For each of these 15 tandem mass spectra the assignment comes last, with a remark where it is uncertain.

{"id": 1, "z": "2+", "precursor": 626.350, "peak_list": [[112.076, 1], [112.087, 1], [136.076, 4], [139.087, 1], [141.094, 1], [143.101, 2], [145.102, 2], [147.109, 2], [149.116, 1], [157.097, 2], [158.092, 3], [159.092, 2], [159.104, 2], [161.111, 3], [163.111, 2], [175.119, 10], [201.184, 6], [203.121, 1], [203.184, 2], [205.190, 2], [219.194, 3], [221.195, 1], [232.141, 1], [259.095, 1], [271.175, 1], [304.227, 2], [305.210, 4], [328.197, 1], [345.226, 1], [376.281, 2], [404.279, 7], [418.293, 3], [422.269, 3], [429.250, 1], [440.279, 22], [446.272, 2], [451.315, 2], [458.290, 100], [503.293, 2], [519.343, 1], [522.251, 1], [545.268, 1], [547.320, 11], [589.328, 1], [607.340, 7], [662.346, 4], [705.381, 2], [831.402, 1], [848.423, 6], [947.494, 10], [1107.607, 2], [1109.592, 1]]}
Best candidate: (itraq8)-VWDTTGLR
Confidence: 0.95
Formula: C49[13C]7H90N15[15N]O16; From protein: Coatomer subunit alpha (PHATRDRAFT_21929, B7G4Z7); Protein positions: 161-168; Protein's organism: Phaeodactylum tricornutum
Annotated peaks:
112.09,immonium R-NH3
158.09,y1-NH3+
159.09,immonium W
175.12,y1+
271.18,y2-NH3+
305.21,whole tag
328.20,y3-NH3+
345.23,y3+
376.28,a1+
404.28,b1+
429.25,y4-NH3+
446.27,y4+
547.32,y5+
662.35,y6+
705.38,b3+
831.40,y7-NH3+
848.42,y7+

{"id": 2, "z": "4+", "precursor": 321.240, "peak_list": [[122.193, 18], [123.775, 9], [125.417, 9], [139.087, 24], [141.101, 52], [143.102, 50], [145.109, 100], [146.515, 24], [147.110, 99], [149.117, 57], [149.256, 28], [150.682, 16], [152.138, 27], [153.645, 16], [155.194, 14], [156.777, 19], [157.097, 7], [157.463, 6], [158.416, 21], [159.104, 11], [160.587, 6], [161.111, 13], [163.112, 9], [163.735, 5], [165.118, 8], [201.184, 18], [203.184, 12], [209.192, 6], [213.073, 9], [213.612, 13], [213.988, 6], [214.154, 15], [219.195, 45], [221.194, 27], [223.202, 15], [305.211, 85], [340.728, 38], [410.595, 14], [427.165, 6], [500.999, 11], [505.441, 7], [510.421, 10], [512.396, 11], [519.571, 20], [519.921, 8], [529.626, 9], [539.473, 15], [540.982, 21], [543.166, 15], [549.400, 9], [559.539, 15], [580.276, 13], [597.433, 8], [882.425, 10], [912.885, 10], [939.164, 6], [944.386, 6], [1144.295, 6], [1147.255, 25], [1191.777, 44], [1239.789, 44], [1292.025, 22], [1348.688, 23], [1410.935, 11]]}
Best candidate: none found

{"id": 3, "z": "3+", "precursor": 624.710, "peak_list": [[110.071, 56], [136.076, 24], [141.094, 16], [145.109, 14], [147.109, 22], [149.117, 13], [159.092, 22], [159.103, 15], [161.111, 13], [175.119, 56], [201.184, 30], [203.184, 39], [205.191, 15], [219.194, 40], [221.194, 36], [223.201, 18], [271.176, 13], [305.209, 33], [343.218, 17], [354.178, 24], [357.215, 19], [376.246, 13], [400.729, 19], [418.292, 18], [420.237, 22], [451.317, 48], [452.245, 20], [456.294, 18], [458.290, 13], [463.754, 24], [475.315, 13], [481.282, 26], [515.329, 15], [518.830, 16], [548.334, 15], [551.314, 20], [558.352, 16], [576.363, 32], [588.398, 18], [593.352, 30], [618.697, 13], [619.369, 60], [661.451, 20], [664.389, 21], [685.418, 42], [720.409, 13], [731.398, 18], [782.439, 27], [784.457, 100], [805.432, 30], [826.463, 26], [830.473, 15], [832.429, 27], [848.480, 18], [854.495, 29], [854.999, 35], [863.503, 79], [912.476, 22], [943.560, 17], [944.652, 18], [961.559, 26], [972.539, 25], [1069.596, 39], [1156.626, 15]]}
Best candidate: (itraq8)-SGENLLYLARK(itraq8)
Confidence: 0.25
Could also be: (itraq8)-DRSK(itraq8)YYK(itraq8) - 0.10; none of these - 0.65
Annotated peaks (first sequence):
136.08,immonium Y
451.32,y1+
618.70,precursor-H2O+++
805.43,b5+

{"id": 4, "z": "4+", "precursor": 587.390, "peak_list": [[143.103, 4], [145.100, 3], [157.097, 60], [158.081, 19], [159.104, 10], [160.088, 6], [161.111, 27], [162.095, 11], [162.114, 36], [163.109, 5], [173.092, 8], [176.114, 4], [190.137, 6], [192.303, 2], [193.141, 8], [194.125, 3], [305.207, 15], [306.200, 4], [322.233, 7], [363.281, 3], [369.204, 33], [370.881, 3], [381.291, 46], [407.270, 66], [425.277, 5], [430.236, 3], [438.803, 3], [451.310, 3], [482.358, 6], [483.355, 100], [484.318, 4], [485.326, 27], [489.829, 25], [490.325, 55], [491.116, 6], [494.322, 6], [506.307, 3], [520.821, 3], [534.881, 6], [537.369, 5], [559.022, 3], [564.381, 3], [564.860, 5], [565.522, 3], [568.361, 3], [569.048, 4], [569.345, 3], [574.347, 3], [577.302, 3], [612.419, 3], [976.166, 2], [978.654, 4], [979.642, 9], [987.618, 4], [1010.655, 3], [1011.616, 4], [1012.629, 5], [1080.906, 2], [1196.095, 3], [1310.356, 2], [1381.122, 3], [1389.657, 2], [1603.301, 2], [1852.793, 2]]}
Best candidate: unidentified

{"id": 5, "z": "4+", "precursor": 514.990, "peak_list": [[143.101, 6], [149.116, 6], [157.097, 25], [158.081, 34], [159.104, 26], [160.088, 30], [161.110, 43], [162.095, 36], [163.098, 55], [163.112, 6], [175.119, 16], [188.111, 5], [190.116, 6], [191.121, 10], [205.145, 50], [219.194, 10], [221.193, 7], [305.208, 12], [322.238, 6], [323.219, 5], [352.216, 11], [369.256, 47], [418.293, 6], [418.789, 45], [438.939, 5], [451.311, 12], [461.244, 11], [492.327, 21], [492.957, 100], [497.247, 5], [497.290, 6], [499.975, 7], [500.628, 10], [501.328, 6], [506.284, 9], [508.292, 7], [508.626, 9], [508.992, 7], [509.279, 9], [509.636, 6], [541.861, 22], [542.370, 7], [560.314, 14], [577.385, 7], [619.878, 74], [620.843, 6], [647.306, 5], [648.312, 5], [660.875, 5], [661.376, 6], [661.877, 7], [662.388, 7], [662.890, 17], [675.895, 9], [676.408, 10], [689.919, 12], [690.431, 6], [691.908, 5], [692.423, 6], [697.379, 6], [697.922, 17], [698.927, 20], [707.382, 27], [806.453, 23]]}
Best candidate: not identified

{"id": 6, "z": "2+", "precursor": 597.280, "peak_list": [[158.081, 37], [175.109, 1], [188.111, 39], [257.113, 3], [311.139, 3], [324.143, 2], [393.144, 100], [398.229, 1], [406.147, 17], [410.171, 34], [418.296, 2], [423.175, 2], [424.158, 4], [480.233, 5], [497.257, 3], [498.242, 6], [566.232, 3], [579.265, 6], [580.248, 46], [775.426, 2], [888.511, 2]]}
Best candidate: unidentified

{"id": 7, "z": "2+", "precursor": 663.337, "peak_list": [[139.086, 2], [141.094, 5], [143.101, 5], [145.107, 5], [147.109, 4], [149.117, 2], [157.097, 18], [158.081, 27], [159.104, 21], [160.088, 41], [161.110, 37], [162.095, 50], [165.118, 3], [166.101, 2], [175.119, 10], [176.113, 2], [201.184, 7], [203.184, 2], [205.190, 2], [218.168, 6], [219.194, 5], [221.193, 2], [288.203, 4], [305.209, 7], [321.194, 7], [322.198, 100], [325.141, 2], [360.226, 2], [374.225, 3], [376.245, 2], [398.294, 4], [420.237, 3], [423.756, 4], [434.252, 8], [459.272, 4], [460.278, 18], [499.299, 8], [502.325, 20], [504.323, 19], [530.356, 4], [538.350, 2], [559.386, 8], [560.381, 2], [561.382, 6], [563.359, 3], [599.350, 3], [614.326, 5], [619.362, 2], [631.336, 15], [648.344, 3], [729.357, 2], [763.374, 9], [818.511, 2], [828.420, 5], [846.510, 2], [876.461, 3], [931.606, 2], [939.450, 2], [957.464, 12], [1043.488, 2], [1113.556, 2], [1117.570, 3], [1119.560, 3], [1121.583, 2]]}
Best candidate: (itraq8)-EVDDIQM(ox)R
Confidence: 0.55
Could also be: none of these - 0.45
Annotated peaks:
175.12,y1+
305.21,whole tag
434.25,b1+
499.30,y4-CH4SO+
614.33,y5-CH4SO+
631.34,precursor-CH4SO++
648.34,b3+
763.37,b4+
828.42,y7-CH4SO+
876.46,b5+

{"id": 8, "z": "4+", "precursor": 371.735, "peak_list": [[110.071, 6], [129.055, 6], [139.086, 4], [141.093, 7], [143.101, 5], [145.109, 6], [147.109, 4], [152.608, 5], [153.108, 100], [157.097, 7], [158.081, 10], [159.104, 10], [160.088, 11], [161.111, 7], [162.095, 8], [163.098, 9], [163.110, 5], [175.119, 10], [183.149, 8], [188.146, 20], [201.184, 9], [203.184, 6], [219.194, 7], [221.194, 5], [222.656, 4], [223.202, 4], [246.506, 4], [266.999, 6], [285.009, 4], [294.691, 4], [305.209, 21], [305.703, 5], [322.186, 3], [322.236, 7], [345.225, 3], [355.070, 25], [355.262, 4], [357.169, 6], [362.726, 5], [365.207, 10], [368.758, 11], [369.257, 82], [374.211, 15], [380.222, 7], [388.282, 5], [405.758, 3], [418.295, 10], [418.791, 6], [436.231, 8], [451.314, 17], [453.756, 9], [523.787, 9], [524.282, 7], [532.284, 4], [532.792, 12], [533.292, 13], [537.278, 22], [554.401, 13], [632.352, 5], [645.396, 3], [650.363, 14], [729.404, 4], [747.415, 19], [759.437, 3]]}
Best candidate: (itraq8)-K(itraq8)PLTNFR
Confidence: 0.98
Formula: C54[13C]14H114N18[15N]2O16; From protein: AP-2 complex subunit alpha (AP1alpha, B7FY75); Protein positions: 803-809; Protein's organism: Phaeodactylum tricornutum
Annotated peaks:
175.12,y1+
322.19,y2+
365.21,y6-H2O++
369.26,b1++
374.21,y6++
436.23,y3+
537.28,y4+
632.35,y5-H2O+
650.36,y5+
729.40,y6-H2O+
747.42,y6+

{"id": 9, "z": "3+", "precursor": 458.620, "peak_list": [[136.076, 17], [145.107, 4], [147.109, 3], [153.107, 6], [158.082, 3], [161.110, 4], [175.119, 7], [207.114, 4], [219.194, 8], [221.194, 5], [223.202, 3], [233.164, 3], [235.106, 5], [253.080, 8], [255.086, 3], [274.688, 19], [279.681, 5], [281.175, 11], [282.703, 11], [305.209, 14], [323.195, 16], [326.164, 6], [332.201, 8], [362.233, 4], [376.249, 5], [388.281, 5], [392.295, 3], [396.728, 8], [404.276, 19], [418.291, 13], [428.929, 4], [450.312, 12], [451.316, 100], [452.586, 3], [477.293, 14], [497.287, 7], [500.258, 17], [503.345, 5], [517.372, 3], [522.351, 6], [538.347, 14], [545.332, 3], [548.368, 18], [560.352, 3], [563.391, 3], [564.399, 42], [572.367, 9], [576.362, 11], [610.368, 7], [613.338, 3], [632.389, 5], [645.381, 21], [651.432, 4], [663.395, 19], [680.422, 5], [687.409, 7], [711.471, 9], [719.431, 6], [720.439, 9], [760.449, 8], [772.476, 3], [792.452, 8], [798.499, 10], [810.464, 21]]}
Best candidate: (itraq8)-ATVSFLK(itraq8)
Confidence: 0.85
Could also be: none of these - 0.15
Formula: C50[13C]14H108N14[15N]2O16; From protein: Replication protein A subunit (PTTT1_LOCUS14788, A0A8J9TIH4); Protein positions: 337-343; Protein's organism: Phaeodactylum tricornutum
Annotated peaks:
207.11,int(SF-CO)
235.11,int(SF)
282.70,y2++
305.21,whole tag
376.25,b1+
451.32,y1+
477.29,b2+
548.37,a3+
564.40,y2+
576.36,b3+
645.38,b4-H2O+
663.40,b4+
711.47,y3+
792.45,b5-H2O+
798.50,y4+
810.46,b5+

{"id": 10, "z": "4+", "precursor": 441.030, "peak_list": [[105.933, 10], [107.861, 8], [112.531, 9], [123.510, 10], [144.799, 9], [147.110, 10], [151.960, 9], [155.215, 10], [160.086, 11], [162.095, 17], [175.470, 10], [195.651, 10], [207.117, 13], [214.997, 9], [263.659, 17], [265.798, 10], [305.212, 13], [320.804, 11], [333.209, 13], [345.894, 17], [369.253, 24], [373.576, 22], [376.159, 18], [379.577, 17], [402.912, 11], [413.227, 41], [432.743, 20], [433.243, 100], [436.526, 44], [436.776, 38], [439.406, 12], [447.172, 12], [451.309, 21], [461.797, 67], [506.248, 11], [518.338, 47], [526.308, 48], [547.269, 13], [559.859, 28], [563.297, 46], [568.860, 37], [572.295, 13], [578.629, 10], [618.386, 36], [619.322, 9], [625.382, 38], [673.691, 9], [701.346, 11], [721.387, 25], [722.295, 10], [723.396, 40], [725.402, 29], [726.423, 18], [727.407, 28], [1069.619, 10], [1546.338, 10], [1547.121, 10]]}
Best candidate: (itraq8)-K(itraq8)ANLTVLHTR
Confidence: 0.90
Formula: C64[13C]14H137N23[15N]2O20; From protein: Isochorismatase-like domain-containing protein (PTTT1_LOCUS8311, A0A8J9X1Y0); Protein positions: 36-45; Protein's organism: Phaeodactylum tricornutum
Annotated peaks:
207.12,y3++
263.66,y4++
305.21,whole tag
369.25,b1++
413.23,y3+
436.53,precursor-H2O++++
436.78,precursor-NH3++++
461.80,b3++
518.34,b4++
526.31,y4+
559.86,b5-H2O++
568.86,b5++
625.38,y5+
726.42,y6+

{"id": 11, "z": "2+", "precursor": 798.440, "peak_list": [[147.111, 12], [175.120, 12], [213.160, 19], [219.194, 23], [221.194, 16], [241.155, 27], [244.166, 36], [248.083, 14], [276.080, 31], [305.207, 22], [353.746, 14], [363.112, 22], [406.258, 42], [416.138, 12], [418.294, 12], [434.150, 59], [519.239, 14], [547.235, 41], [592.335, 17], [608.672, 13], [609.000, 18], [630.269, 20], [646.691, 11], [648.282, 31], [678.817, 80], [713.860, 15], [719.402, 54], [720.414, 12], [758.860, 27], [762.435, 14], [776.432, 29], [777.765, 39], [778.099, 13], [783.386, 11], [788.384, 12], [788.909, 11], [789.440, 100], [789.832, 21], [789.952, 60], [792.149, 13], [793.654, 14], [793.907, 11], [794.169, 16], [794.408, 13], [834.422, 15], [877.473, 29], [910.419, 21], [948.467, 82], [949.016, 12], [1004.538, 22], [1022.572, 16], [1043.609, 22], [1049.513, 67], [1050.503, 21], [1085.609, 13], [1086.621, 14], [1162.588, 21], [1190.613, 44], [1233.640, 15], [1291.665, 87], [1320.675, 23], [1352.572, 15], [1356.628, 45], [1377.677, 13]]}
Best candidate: (itraq8)-TWGIDTTLQTR
Confidence: 0.60
Could also be: none of these - 0.40
Annotated peaks:
175.12,y1+
406.26,b1+
592.34,b2+
719.40,y6+
762.44,b4+
789.44,precursor-H2O++
834.42,y7+
877.47,b5+
1004.54,y9+
1190.61,y10+

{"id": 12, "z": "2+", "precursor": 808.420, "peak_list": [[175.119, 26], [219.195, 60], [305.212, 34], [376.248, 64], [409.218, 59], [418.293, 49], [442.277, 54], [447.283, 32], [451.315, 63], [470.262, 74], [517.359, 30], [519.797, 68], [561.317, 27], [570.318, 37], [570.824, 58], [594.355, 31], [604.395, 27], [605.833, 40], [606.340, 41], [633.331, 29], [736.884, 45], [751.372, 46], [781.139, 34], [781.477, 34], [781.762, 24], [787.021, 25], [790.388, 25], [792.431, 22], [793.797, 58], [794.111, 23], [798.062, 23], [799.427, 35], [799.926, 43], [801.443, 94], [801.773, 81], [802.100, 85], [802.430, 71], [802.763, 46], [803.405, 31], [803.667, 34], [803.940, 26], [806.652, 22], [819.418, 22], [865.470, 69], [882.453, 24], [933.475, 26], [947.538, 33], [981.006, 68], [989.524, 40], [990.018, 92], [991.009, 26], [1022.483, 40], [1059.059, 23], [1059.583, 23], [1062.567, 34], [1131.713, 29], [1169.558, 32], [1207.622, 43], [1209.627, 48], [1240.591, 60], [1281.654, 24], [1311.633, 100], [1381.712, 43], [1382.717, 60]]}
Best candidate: (itraq8)-AAFGVDLNDSFR
Confidence: 0.85
Could also be: none of these - 0.15
Formula: C65[13C]7H110N19[15N]O22; From protein: Inositol polyphosphate-related phosphatase domain-containing protein (PTTT1_LOCUS45054, A0A8J9TC36); Protein positions: 283-294; Protein's organism: Phaeodactylum tricornutum
Annotated peaks:
175.12,y1+
305.21,whole tag
376.25,b1+
409.22,y3+
447.28,b2+
594.36,b3+
751.37,y6+
865.47,b6+
1022.48,y9+
1169.56,y10+
1207.62,b9+
1240.59,y11+

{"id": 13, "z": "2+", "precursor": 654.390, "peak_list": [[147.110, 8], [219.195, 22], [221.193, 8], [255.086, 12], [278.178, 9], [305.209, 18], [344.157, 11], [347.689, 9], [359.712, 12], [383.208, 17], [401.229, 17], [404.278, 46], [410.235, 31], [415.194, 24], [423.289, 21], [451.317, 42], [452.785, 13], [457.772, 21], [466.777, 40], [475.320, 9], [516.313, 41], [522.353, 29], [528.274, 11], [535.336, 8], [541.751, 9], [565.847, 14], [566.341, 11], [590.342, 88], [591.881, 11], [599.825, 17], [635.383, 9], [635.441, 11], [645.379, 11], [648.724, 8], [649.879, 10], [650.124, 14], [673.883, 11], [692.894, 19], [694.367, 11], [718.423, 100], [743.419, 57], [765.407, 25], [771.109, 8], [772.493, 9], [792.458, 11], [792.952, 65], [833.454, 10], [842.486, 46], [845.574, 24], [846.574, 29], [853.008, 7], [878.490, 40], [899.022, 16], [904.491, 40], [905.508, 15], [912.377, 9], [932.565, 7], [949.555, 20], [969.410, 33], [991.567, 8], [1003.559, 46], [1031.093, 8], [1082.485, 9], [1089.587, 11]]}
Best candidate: not identified

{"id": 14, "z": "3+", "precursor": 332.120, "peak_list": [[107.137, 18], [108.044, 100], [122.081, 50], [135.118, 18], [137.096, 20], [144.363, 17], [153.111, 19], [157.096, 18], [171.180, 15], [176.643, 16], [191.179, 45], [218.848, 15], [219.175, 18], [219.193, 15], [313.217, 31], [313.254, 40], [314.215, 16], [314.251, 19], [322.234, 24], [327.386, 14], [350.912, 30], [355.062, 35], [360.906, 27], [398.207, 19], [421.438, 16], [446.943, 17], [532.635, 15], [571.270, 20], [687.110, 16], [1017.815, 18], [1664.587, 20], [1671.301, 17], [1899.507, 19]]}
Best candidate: none found

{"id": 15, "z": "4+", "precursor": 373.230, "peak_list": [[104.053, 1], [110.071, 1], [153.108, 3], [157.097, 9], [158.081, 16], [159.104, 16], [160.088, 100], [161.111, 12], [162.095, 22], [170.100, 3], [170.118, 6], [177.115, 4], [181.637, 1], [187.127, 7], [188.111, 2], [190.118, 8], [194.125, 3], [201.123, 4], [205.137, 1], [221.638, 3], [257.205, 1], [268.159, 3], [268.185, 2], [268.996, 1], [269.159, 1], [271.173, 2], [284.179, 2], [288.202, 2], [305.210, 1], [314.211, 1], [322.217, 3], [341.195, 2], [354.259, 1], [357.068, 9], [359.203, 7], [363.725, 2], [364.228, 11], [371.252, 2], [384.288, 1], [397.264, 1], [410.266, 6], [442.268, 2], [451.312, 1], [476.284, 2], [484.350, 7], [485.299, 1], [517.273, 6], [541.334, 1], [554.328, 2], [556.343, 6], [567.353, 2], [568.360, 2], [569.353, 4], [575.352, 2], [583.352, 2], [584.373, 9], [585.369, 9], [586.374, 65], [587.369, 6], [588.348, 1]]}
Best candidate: none found

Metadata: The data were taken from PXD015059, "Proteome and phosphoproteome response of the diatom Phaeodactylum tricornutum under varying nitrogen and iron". The material is from Phaeodactylum tricornutum. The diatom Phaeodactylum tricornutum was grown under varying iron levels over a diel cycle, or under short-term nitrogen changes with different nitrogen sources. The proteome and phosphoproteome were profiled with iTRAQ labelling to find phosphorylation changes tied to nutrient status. Proteins were digested with trypsin. The mass spectrometer was LTQ Orbitrap Velos.